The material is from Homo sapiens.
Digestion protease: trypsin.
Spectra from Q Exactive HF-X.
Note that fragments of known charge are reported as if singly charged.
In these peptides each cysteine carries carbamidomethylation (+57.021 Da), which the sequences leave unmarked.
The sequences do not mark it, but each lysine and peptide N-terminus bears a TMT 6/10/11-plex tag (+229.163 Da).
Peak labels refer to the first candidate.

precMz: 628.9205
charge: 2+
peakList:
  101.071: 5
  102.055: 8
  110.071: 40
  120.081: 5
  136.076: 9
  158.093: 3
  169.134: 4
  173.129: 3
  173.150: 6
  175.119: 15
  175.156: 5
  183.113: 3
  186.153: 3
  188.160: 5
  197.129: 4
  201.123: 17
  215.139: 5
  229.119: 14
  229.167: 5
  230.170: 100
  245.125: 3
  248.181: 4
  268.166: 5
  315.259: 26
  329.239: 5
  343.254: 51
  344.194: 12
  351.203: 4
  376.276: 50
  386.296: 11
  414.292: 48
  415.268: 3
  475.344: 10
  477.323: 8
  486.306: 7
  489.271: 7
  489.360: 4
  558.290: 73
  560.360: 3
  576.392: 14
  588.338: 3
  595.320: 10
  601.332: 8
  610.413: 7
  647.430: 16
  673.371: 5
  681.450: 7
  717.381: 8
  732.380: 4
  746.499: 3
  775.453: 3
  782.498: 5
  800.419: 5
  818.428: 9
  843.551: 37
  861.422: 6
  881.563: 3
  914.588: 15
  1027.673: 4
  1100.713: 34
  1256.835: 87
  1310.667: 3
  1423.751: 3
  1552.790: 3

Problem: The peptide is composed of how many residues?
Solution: 8 residues long.

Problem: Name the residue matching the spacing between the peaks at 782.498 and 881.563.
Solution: With a residue mass of 99.068, valine (V) matches the gap of 99.065.

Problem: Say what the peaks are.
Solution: 376.28 -> y1 +K | 475.34 -> y2 +V | 576.39 -> y3 +T | 647.43 -> y4 +A | 746.50 -> y5 +V | 843.55 -> y6 +P | 914.59 -> y7 +A | 343.25 -> b1 +L | 414.29 -> b2 +A | 610.41 -> b4 +PV | 681.45 -> b5 +A | 782.50 -> b6 +T | 881.56 -> b7 +V | 315.26 -> a1 | 386.30 -> a2 | 1256.84 -> precursor | 268.17 -> int. APV | 230.17 -> tag ion

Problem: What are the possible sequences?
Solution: LAPVATVK - high, 99%